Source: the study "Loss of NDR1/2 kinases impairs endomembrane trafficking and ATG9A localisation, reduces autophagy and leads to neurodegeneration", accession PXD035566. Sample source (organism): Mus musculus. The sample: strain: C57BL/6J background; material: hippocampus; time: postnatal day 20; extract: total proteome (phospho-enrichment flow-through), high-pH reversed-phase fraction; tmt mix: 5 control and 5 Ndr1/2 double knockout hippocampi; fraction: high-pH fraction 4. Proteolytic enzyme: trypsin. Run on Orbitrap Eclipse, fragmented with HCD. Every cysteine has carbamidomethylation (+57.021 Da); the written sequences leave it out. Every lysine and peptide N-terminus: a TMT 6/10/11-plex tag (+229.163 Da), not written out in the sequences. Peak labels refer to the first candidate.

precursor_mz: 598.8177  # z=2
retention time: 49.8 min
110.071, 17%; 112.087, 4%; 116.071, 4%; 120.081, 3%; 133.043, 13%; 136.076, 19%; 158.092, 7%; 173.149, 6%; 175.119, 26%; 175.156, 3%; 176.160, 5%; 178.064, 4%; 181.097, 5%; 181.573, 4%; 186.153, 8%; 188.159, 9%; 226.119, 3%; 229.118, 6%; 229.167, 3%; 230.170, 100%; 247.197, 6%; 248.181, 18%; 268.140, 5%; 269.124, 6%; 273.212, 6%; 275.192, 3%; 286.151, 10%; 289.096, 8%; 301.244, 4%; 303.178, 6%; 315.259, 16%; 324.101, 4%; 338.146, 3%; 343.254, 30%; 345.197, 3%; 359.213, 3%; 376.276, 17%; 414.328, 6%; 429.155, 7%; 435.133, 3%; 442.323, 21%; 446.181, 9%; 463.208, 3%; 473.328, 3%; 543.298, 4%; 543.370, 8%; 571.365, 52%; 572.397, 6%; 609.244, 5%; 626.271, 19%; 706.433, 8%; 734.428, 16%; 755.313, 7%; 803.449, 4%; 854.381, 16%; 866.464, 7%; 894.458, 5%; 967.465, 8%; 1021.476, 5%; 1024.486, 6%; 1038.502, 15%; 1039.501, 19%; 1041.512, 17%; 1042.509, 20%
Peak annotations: 175.119 y1, 303.178 y2, 463.208 y3, 626.271 y4, 755.313 y5, 854.381 y6, 343.254 b1, 442.323 b2, 571.365 b3, 734.428 b4, 894.458 b5, 158.092 y1-NH3, 286.151 y2-NH3, 446.181 y3-NH3, 609.244 y4-NH3, 315.259 a1, 414.328 a2, 543.370 a3, 706.433 a4, 866.464 a5, 229.118 internal VE, 289.096 internal CQ, 324.101 internal YC, 112.087 imm R-NH3, 133.043 imm C(cam), 136.076 imm Y, 230.170 tag ion
Match: LVEYCQR, 99%
Chemical formula: C49[13C]4H86N13[15N]O15S
Calculated mass: 1195.6222 Da
Error: -1.2 ppm
Share of listed intensity explained: 62%
Cleavages seen: 6 of 6
Source protein: Cytosolic 10-formyltetrahydrofolate dehydrogenase (Aldh1l1, Q8R0Y6)
Species: Mus musculus